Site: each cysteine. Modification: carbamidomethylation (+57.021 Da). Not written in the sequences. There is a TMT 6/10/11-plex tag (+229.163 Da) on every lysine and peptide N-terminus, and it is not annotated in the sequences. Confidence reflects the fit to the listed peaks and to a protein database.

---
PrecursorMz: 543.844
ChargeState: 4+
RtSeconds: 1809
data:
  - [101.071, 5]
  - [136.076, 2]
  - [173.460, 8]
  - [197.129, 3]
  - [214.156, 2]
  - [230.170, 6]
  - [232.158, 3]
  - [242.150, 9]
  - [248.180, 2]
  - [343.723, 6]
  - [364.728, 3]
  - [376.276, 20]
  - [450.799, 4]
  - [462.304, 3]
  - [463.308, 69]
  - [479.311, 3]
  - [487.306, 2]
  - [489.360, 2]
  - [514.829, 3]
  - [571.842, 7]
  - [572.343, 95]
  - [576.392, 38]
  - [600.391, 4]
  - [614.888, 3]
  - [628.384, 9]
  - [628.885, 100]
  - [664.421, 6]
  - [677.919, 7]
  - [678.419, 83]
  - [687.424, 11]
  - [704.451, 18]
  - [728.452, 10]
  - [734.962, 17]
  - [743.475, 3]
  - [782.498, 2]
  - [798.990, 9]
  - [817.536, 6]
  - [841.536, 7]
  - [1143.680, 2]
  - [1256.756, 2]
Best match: AKEIGADLVLQISK (99%)
Calculated mass: 2171.3498 Da
Explained intensity: 87%
Cleavages seen: 10 of 13
Source protein: Sorbitol dehydrogenase (SORD, Q00796)
Position in protein: 213-226
Organism: Homo sapiens
Peak labels:
mz,ion
628.885,b8^2+
572.343,b7^2+
678.419,b9^2+
463.308,y2
576.392,y3
376.276,y1
704.451,y4
734.962,b10^2+
687.424,y4-17
242.150,internal-LQ
798.990,b11^2+
343.723,y4-18^2+
230.170,cleaved tag
817.536,y5
101.071,immonium Q
600.391,internal-KEI
450.799,b4^2+
514.829,b6^2+
479.311,b5^2+
232.158,y2^2+
1256.756,b8
214.156,internal-LQ-28
487.306,internal-KE
1143.680,b7

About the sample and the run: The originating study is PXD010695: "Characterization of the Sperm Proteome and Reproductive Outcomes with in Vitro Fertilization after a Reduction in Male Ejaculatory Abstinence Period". The biological source of the sample is Homo sapiens. Sample details: material: sperm from semen; clinical group: normal. Enzyme used for proteolysis: trypsin. Instrument: Orbitrap Fusion; fragmentation: HCD.